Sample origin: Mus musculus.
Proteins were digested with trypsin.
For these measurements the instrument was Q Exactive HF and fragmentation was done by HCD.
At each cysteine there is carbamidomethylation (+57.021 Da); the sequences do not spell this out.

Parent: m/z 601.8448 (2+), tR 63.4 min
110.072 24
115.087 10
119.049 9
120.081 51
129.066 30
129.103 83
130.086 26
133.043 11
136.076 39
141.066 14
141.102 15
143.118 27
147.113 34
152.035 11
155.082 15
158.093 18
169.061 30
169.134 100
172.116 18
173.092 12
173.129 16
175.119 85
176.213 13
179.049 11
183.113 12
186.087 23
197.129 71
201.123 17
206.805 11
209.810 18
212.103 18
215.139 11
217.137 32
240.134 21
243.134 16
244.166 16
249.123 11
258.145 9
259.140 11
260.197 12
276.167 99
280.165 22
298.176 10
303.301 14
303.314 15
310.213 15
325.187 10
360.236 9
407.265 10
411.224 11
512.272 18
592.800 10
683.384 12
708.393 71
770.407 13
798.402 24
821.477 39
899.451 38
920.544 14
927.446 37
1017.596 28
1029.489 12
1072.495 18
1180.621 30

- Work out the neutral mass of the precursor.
  In daltons, 1201.675, from (m/z − 1.00728) × 2.

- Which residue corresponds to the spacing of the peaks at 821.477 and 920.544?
  Measured gap 99.067 versus residue mass 99.068: a match to valine (V).

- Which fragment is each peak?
  y1 +K 147.113
y3 +TY 411.224
y4 +T 512.272
y6 +PV 708.393
y7 +L 821.477
y8 +V 920.544
y9 +P 1017.596
b2 +GQ 186.087
y1-H2O 129.103
y1-NH3 130.086
b2-NH3 169.061
a2 158.093
internal PVT-H2O 280.165
internal PVT 298.176
internal PVL 310.213
internal QPV 325.187
internal PVLP 407.265
Y immonium 136.076

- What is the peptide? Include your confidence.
  GQPVLPVTTYK, 0.99

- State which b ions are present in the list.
  b2.

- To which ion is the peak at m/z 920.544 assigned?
  m/z 920.544 = y8; the last 8 residues (VLPVTTYK), charge 1+.